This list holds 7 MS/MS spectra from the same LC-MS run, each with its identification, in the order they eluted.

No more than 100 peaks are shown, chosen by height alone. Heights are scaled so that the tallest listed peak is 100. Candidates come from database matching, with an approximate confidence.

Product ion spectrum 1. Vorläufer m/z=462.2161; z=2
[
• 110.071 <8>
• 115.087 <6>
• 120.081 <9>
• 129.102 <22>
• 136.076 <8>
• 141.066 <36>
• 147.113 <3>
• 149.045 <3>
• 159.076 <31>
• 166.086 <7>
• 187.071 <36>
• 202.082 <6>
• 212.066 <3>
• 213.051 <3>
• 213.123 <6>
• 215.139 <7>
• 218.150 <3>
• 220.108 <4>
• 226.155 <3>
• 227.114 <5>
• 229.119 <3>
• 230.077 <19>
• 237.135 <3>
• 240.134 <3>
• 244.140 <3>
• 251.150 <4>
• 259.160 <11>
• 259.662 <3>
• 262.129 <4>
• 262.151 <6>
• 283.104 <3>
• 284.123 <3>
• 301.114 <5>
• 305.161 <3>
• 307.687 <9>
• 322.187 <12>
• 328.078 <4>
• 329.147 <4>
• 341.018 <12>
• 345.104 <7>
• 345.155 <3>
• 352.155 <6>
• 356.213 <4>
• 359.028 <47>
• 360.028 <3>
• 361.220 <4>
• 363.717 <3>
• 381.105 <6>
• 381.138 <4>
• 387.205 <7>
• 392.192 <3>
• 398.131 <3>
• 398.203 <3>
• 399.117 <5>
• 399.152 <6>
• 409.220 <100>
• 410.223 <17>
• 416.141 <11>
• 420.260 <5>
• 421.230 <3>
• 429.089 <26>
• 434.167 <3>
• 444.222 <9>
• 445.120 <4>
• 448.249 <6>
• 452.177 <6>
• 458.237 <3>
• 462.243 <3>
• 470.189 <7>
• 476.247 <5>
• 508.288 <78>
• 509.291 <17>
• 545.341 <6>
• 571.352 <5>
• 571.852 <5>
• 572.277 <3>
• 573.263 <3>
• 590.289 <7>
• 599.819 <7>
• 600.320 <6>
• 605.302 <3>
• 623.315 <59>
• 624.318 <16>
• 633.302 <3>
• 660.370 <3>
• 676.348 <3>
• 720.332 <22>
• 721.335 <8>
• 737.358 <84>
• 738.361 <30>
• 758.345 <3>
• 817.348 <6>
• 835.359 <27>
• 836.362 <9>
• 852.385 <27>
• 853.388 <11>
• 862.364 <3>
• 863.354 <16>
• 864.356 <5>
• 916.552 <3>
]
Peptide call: ADNDVSRF, confident, 99%
Modified residues: none; Molecular formula: C38H58N12O15; Error: +3.4 ppm; Bond coverage: 7 of 7; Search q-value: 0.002; Protein's organism: Homo sapiens
Peak annotations: 409.220 y3 | 737.358 y6 | 508.288 y4 | 623.315 y5 | 187.071 b2 | 159.076 a2 | 738.361 y6+i | 852.385 y7 | 835.359 y7-NH3 | 720.332 y6-NH3 | 230.077 internal DN | 509.291 y4+i | 410.223 y3+i | 624.318 y5+i | 322.187 y2 | 416.141 b4 | 853.388 y7+i | 836.362 y7-NH3+i | 120.081 F immonium | 721.335 y6-NH3+i | 345.104 internal DND | 166.086 y1 | 202.082 internal DN-CO | 301.114 b3 | 399.117 b4-NH3 | 329.147 internal NDV | 392.192 y3-NH3 | 305.161 y2-NH3 | 283.104 b3-H2O | 458.237 internal DVSR | 244.140 internal SR | 758.345 b7 | 605.302 y5-H2O | 398.131 b4-H2O

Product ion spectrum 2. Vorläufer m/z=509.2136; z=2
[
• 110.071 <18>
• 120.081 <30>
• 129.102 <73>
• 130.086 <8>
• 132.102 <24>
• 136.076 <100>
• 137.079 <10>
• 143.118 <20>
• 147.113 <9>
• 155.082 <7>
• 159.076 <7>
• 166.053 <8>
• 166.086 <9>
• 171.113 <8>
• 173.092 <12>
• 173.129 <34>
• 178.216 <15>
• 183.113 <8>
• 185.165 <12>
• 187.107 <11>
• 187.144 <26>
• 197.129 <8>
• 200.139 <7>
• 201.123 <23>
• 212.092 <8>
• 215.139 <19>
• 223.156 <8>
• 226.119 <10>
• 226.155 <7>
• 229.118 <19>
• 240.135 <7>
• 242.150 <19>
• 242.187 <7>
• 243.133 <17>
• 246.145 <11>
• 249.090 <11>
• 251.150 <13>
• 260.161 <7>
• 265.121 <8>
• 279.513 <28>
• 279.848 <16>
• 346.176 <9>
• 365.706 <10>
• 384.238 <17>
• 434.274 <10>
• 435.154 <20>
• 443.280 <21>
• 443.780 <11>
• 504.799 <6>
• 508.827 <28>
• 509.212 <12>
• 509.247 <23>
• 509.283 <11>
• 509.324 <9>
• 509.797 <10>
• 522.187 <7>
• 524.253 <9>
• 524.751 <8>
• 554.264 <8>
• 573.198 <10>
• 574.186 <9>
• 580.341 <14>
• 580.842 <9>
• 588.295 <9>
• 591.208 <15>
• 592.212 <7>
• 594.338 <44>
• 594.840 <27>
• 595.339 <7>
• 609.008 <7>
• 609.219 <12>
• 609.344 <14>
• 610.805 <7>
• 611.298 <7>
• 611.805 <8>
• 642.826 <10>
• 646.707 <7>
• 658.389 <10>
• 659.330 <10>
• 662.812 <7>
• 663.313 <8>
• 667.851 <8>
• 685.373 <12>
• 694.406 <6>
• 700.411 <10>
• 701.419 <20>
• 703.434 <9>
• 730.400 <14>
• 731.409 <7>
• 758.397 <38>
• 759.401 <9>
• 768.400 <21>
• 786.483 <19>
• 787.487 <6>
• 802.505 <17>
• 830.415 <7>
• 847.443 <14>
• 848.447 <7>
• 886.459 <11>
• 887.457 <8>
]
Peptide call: TM(ox)ADSSYNL, confident, 99%
Modified residues: oxidation on M2; Molecular formula: C41H64N10O18S; Error: +0.6 ppm; Bond coverage: 6 of 8; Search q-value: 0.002; Protein's organism: Homo sapiens
Peak annotations: 136.076 Y immonium | 132.102 y1 | 435.154 b4 | 229.118 y2-NH3 | 591.208 b6-H2O | 509.212 parent^2 | 609.219 b6 | 249.090 b2 | 246.145 y2 | 137.079 Y immonium+i | 592.212 b6-H2O+i | 522.187 b5

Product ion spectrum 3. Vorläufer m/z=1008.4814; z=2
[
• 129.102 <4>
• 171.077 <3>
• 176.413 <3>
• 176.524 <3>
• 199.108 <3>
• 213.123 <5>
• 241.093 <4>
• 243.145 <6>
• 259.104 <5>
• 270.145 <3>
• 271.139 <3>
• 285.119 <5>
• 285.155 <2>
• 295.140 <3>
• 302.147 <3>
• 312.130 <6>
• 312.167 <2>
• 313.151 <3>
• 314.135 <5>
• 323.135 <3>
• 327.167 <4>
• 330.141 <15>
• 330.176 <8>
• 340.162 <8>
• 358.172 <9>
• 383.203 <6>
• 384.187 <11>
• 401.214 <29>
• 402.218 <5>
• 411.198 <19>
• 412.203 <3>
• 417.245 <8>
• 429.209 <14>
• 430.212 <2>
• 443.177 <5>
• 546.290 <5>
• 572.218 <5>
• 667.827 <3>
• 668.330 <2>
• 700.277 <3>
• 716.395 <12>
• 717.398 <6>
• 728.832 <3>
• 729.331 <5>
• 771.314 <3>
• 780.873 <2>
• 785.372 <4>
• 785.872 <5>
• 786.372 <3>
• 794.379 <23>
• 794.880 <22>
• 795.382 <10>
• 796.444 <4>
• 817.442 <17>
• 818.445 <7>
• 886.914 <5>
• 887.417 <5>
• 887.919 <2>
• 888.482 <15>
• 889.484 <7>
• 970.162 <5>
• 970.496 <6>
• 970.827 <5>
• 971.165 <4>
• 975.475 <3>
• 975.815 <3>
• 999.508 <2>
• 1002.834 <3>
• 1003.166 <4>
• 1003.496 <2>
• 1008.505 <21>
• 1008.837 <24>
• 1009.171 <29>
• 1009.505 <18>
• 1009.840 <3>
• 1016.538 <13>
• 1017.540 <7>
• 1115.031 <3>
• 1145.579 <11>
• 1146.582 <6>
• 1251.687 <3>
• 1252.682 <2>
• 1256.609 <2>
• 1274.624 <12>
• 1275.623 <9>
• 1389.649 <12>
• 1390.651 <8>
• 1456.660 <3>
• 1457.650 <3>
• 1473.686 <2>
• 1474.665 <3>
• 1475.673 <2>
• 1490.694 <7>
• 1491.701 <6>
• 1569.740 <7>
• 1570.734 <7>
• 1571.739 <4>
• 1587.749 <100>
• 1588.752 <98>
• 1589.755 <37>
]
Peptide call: ASGGGVPTDEEQATGLEREI, confident, 99%
Modified residues: none; Molecular formula: C82H134N24O35; Error: +1.9 ppm; Bond coverage: 12 of 19; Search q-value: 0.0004; Protein's organism: Homo sapiens
Peak annotations: 1587.749 y14 | 1588.752 y14+i | 1589.755 y14+2i | 401.214 a6 | 794.379 y14^2 | 794.880 y14^2+i | 411.198 b6-H2O | 817.442 y7 | 330.141 b5 | 888.482 y8 | 429.209 b6 | 1016.538 y9 | 1274.624 y11 | 716.395 y6 | 1389.649 y12 | 1145.579 y10 | 795.382 y14^2+2i | 1275.623 y11+i | 358.172 internal QATG | 1390.651 y12+i | 417.245 y3 | 1490.694 y13 | 818.445 y7+i | 1570.734 y14-NH3 | 1017.540 y9+i | 889.484 y8+i | 1569.740 y14-H2O | 312.130 b5-H2O | 1491.701 y13+i | 1146.582 y10+i | 717.398 y6+i | 546.290 y4 | 443.177 internal PTDE | 259.104 internal SGGG | 402.218 a6+i | 314.135 internal PTD | 785.872 y14-NH3^2 | 572.218 internal PTDEE | 785.372 y14-H2O^2 | 1571.739 y14-NH3+i | 302.147 a5 | 199.108 internal PT | 786.372 y14-NH3^2+i | 700.277 internal PTDEEQ | 271.139 internal GGGV | 412.203 b6-H2O+i | 999.508 y9-NH3 | 1256.609 y11-H2O | 430.212 b6+i

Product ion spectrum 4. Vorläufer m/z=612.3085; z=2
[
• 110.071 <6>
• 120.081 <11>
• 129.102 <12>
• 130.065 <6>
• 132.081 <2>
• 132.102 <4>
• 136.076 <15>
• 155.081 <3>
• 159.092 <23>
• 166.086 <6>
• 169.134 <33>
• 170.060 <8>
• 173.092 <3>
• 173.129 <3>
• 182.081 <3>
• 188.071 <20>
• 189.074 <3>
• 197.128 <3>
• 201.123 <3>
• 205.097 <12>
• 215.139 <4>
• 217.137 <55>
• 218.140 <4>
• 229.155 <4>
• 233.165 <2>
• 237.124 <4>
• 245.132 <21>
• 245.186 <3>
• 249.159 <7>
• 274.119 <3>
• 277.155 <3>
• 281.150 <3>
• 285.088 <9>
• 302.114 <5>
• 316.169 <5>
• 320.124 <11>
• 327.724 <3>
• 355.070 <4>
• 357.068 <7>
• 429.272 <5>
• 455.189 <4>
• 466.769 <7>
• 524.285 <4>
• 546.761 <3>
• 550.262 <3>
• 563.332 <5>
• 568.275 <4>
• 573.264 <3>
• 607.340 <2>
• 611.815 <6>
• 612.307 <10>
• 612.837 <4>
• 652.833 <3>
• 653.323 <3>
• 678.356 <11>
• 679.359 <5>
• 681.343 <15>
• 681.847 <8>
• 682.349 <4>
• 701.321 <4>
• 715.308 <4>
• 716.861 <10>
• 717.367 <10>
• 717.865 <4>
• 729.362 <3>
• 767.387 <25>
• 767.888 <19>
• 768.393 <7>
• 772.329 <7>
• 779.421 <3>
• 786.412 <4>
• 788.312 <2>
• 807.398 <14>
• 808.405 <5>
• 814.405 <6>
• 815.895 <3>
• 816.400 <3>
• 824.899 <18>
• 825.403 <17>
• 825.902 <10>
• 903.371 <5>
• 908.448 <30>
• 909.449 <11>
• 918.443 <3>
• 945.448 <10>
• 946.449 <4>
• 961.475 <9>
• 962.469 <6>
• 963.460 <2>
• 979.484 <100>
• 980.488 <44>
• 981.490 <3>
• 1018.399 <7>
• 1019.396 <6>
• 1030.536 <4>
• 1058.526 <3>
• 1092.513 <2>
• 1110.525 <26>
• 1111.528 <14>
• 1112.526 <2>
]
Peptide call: IMATEDRQLF, confident, 99%
Modified residues: none; Molecular formula: C53H86N14O17S; Error: +0.7 ppm; Bond coverage: 8 of 9; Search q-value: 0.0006; Protein's organism: Homo sapiens
Peak annotations: 979.484 y8 | 217.137 a2 | 980.488 y8+i | 908.448 y7 | 1110.525 y9 | 245.132 b2 | 1111.528 y9+i | 807.398 y6 | 678.356 y5 | 120.081 F immonium | 909.449 y7+i | 612.307 parent^2 | 945.448 b8 | 961.475 y8-H2O | 166.086 y1 | 679.359 y5+i | 808.405 y6+i | 316.169 b3 | 563.332 y4 | 946.449 b8+i | 1030.536 a9 | 218.140 a2+i | 981.490 y8+2i | 1058.526 b9 | 546.761 y9-H2O^2 | 155.081 internal AT-H2O | 173.092 internal AT | 1112.526 y9+2i | 1092.513 y9-H2O

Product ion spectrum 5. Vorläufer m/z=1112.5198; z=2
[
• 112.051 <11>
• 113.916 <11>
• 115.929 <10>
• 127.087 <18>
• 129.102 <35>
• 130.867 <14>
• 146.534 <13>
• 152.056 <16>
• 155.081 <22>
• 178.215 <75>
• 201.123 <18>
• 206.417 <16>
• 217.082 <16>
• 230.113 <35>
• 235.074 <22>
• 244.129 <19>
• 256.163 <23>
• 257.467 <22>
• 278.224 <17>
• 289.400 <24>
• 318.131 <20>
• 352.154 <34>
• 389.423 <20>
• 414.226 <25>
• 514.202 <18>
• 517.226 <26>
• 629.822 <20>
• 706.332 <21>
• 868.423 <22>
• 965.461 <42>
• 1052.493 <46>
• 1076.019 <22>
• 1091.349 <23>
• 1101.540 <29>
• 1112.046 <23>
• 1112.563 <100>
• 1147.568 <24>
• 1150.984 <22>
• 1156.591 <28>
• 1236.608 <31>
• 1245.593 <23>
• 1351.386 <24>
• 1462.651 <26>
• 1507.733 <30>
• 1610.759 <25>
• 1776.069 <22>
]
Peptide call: SETQAEAAAEALSKENLESM(ox)V, fairly confident, 90%
Modified residues: oxidation on M20; Molecular formula: C90H150N24O39S; Error: +1.7 ppm; Bond coverage: 8 of 20; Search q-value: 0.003; Protein's organism: Homo sapiens
Peak annotations: 1052.493 y9 | 965.461 y8 | 352.154 y3 | 1236.608 y11 | 1507.733 y14 | 517.226 b5 | 1147.568 y10-H2O | 318.131 b3 | 201.123 y2-CH4SO | 217.082 b2

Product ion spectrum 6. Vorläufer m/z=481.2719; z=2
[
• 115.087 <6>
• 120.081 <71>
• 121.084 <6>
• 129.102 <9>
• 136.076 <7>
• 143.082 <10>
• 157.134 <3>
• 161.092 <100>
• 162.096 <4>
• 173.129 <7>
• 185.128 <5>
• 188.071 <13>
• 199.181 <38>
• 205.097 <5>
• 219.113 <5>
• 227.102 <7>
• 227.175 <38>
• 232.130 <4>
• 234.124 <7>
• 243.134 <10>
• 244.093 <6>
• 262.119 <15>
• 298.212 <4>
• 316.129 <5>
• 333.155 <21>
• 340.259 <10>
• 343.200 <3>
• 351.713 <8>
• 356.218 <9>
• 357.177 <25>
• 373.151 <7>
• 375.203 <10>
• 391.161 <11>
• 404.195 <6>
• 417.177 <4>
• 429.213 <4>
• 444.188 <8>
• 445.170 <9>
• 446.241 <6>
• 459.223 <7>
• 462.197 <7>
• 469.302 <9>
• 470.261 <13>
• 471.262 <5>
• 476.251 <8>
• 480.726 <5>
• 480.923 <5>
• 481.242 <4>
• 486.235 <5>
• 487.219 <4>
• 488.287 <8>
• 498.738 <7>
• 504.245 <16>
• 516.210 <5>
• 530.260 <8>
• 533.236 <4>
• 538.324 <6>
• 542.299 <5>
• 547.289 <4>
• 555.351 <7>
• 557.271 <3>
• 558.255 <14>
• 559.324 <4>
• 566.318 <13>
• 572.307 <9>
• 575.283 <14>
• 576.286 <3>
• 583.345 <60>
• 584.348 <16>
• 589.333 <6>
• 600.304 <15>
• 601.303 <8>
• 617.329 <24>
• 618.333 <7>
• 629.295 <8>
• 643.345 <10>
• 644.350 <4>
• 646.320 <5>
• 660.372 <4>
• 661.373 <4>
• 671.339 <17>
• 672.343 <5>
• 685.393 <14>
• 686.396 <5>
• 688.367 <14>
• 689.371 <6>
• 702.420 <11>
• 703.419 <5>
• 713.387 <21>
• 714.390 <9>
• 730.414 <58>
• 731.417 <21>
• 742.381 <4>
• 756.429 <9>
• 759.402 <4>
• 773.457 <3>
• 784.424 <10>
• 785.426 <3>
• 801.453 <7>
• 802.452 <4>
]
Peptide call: ILLENFAAA, confident, 99%
Modified residues: none; Molecular formula: C45H72N10O13; Error: +1.3 ppm; Bond coverage: 6 of 8; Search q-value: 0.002; Protein's organism: Homo sapiens
Peak annotations: 161.092 y2 | 120.081 F immonium | 583.345 b5 | 730.414 b6 | 199.181 a2 | 227.175 b2 | 357.177 internal LEN | 731.417 b6+i | 333.155 internal NFA | 713.387 b6-NH3 | 584.348 b5+i | 504.245 internal LENF | 262.119 internal NF | 566.318 b5-NH3 | 470.261 internal LLEN | 702.420 a6 | 391.161 internal ENF | 340.259 b3 | 243.134 internal LE | 143.082 y2-H2O | 784.424 b7-NH3 | 714.390 b6-NH3+i | 469.302 b4 | 356.218 internal LLE | 801.453 b7 | 462.197 internal ENFA | 373.151 internal ENF-H2O | 555.351 a5 | 234.124 internal NF-CO | 404.195 internal NFAA | 244.093 internal EN | 121.084 F immonium+i | 219.113 internal FA | 471.262 internal LLEN+i | 703.419 a6+i | 162.096 y2+i | 802.452 b7+i | 232.130 y3 | 773.457 a7 | 785.426 b7-NH3+i

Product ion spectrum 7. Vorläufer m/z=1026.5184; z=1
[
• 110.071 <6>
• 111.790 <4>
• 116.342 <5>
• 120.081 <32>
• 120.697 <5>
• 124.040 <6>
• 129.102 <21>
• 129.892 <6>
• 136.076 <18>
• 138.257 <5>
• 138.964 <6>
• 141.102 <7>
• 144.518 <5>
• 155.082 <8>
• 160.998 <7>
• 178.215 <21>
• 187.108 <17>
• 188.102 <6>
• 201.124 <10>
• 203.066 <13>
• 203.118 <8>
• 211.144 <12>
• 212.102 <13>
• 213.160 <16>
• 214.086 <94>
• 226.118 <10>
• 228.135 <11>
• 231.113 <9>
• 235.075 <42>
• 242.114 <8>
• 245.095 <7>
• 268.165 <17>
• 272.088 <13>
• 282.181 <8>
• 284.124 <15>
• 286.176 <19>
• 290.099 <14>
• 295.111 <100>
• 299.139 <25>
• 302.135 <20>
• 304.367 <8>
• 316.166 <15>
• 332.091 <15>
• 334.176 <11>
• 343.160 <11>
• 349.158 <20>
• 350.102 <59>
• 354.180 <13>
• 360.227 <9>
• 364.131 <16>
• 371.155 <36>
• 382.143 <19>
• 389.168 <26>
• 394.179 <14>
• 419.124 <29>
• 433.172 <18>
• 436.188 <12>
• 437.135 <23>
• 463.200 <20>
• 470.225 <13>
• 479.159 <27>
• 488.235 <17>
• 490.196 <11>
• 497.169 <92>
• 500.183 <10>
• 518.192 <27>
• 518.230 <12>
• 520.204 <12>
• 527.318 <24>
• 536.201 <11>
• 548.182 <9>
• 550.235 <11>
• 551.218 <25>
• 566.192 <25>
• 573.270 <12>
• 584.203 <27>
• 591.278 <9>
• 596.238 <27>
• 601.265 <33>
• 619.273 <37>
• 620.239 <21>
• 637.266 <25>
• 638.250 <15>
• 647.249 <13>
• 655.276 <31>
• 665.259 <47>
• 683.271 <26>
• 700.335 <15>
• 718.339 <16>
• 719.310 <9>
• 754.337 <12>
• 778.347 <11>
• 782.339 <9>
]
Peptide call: FM(ox)SDSVVLL, confident, 99%
Modified residues: oxidation on M2; Molecular formula: C46H75N9O15S; Error: +0.8 ppm; Bond coverage: 6 of 8; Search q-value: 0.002; Protein's organism: Homo sapiens
Peak annotations: 295.111 b2 | 497.169 b4 | 350.102 internal M(ox)SD | 665.259 b6-H2O | 619.273 b6-CH4SO | 120.081 F immonium | 655.276 a6 | 584.203 b5 | 479.159 b4-H2O | 389.168 internal SDSV | 683.271 b6 | 566.192 b5-H2O | 437.135 internal M(ox)SDS | 302.135 internal DSV | 382.143 b3 | 286.176 internal SVV | 433.172 b4-CH4SO | 268.165 internal SVV-H2O | 718.339 b7-CH4SO | 332.091 internal M(ox)SD-H2O | 284.124 internal DSV-H2O | 290.099 internal SDS | 272.088 internal SDS-H2O | 520.204 b5-CH4SO | 782.339 b7 | 231.113 b2-CH4SO

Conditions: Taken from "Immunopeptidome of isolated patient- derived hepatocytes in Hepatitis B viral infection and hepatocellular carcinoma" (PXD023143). Organism of origin: Homo sapiens. Enzyme: none (no digestion step). MS instrument: Orbitrap Fusion Lumos | fragmentation: HCD.